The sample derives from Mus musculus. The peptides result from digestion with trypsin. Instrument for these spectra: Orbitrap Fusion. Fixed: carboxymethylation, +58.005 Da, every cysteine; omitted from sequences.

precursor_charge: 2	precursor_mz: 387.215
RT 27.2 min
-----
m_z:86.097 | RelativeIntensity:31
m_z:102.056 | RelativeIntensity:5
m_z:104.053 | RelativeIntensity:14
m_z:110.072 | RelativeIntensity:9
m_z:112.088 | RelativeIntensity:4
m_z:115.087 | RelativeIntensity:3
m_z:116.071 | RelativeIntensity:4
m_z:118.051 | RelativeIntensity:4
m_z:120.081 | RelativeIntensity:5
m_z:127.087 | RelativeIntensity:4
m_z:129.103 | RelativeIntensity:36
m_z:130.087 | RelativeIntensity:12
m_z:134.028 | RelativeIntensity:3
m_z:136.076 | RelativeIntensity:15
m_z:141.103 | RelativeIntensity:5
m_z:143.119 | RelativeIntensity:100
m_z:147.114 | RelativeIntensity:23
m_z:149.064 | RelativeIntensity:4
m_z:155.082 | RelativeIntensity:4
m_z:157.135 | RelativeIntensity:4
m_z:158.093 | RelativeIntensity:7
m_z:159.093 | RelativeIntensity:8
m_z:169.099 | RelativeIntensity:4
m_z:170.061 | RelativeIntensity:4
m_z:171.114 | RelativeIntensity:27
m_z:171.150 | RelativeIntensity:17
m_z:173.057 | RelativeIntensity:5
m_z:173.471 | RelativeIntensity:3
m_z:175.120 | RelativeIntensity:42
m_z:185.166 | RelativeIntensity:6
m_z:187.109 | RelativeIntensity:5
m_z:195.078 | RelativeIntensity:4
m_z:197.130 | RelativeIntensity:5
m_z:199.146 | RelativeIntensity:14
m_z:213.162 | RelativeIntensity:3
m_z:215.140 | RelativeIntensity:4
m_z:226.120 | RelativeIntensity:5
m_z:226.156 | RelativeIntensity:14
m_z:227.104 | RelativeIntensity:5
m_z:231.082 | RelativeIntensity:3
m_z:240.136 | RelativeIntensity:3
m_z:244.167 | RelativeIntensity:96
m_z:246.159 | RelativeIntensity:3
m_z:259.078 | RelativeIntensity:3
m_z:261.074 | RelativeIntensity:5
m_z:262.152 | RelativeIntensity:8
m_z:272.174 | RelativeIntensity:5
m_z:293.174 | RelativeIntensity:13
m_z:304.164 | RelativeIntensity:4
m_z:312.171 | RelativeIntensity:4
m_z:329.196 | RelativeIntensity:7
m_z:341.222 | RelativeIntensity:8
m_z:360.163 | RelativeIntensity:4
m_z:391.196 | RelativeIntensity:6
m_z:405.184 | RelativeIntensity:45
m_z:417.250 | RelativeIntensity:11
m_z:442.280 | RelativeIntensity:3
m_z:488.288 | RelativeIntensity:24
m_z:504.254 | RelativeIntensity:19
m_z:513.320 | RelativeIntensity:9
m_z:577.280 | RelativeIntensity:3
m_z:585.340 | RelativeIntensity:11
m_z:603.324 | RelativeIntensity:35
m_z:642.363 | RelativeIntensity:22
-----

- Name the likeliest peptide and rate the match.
  AVVVCPK
Estimated confidence: firm

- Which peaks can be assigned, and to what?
  y1-H2O+ = 129.103, y1-NH3+ = 130.087, a2+ = 143.119, y1+ = 147.114, b2+ = 171.114, int VV-CO = 171.150, int VV = 199.146, y2-H2O+ = 226.156, int CP-CO = 231.082, y2+ = 244.167, int CP = 259.078, int VVC = 360.163, y3+ = 405.184, y4+ = 504.254, y5+ = 603.324

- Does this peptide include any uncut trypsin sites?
  Zero missed sites.